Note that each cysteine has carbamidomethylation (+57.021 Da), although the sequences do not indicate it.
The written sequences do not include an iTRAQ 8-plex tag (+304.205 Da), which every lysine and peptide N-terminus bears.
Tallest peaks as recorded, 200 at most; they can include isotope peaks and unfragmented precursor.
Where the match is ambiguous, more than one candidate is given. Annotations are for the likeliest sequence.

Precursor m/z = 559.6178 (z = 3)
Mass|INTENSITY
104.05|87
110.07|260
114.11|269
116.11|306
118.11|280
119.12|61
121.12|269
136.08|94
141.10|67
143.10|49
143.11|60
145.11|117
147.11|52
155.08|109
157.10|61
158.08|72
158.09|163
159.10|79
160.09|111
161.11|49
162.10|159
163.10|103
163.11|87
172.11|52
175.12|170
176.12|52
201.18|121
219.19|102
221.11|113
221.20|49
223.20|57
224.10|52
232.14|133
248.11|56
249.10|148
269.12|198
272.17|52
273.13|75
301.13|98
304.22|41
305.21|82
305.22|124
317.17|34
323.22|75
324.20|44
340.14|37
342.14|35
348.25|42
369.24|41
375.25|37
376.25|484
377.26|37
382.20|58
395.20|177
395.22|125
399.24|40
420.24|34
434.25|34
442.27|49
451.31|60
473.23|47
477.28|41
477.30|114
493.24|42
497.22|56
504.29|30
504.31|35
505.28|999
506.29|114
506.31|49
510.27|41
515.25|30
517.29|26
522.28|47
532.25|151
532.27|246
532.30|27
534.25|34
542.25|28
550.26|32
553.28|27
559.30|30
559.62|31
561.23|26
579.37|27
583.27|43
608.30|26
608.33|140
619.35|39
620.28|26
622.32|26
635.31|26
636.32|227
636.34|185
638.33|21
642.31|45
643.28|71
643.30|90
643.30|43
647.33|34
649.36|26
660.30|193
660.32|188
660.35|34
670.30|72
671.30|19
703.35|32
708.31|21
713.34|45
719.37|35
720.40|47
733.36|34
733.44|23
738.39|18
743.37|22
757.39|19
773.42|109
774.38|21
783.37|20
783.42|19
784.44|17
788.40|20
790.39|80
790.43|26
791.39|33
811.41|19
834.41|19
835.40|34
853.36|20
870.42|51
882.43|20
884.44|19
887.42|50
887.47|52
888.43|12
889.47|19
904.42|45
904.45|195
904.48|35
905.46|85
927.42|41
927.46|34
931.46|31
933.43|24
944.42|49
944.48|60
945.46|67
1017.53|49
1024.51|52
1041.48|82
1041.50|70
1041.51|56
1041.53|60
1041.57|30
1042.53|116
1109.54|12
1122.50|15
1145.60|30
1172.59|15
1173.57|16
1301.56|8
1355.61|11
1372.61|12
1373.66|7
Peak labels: b2 (505.28), b1 (376.25), reporter ion (116.11), reporter ion (118.11), reporter ion (114.11), reporter ion (121.12), Imm-H (110.07), y4 (532.27), b6 (904.45), y5 (660.32), b3 (636.34), y3 (395.20), y1 (175.12), y1-NH3 (158.09), a3 (608.33), y2 (232.14), a2 (477.30), b2 13C (506.29), internal PG (155.08), y6 (773.42), internal HY (301.13), Imm-Y (136.08), y5-NH3 (643.30), Imm-M (104.05), b6 13C (905.46), reporter ion (119.12), y8 (944.48), y9 (1041.53), y7 (887.47), y9-NH3 (1024.51), y7-NH3 (870.42), b6-NH3 (887.42), b7 (1017.53), y11-H2O++ (642.31), internal PGNLQ (510.27), internal PGNLQH (647.33), y8-NH3 (927.46), b8 (1145.60), b11-NH3++ (743.37), y10 (1172.59), b6-NH3 13C (888.43)
Likeliest peptide: AEMPGNLQHYGR
Confidence: 0.99
Next best: -
Mods: only the fixed ones | Error: -5.5 ppm | Explained intensity: 49% | Cleavages seen: 11 of 11 | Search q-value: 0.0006 | Taxon: Felis catus | Order not shown by the fragments: none

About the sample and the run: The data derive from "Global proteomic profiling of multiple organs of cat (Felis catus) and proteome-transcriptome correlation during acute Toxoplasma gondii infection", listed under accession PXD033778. Species of origin: Felis catus. Conditions of this sample: time: 7 days post-infection. Digestion: trypsin. The peptides were measured on TripleTOF 5600.